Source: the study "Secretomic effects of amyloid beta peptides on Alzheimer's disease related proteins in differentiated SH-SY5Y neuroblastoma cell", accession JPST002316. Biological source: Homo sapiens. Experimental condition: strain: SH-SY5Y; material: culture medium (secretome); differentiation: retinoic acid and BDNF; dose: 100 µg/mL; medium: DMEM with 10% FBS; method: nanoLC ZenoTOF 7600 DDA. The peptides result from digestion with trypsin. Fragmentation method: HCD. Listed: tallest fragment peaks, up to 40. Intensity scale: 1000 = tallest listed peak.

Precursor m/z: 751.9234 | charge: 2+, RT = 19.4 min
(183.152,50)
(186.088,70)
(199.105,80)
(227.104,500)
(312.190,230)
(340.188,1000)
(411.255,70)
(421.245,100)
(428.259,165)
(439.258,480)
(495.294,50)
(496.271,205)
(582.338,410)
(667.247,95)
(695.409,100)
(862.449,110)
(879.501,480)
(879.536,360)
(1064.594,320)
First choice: [Formyl]-TPIVGQPSIPGGPVR 85%; alternatively T[Formyl]PIVGQPSIPGGPVR 5%
Localization is not certain.
Chemical formula: C67H111N19O20 | Intensity explained: 86% | Bond coverage: 8 of 14 | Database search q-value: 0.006 | Taxon: Bos taurus | Precursor neutral mass: 1501.832 Da
Peak identities for the leading candidate:
b3	340.188
b2	227.104
b4	439.258
y9	879.501
y6	582.338
y11	1064.594
a3	312.190
b5	496.271
y4	428.259
b4-H2O	421.245
y7	695.409
a2	199.105
internal GQ	186.088
internal PIVGQ	495.294